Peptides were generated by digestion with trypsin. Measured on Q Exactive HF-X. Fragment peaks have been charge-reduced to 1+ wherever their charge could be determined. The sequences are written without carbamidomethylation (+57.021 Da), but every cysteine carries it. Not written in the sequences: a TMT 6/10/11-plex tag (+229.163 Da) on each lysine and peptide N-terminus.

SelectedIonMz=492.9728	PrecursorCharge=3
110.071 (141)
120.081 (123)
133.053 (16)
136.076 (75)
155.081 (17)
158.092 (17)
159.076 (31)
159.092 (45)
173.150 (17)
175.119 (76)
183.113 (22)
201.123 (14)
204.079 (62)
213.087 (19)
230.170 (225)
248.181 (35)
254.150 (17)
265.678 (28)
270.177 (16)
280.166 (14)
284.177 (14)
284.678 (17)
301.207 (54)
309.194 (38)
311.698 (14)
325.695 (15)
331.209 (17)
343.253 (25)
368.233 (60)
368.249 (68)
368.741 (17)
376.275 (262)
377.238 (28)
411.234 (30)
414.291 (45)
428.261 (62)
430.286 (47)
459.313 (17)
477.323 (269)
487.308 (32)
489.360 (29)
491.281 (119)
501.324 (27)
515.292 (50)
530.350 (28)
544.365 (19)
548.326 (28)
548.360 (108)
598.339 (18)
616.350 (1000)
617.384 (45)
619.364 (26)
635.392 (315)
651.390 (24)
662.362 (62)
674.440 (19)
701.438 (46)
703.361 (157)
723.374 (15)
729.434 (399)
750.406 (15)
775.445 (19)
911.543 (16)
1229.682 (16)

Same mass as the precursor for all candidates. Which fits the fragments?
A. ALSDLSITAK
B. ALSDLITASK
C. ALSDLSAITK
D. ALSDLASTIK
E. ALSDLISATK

ALSDLISATK, candidate E. Count of matched b and y ions: 7 for A, 7 for B, 7 for C, 7 for D and 9 for E.

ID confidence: very strong, 99%
Fragment assignments:
b4: 616.350
b5: 729.434
y4: 635.392
y2: 477.323
y1: 376.275
cleaved tag: 230.170
y3: 548.360
b1: 301.207
a5: 701.438
y4-H2O: 617.384
b2: 414.291
y4-H2O++: 309.194
internal SA: 159.076
y3-H2O++: 265.678
y3-H2O: 530.350
b3: 501.324
internal LS-H2O: 183.113
b4-H2O: 598.339
y2-H2O: 459.313
b7-H2O: 911.543
internal LS: 201.123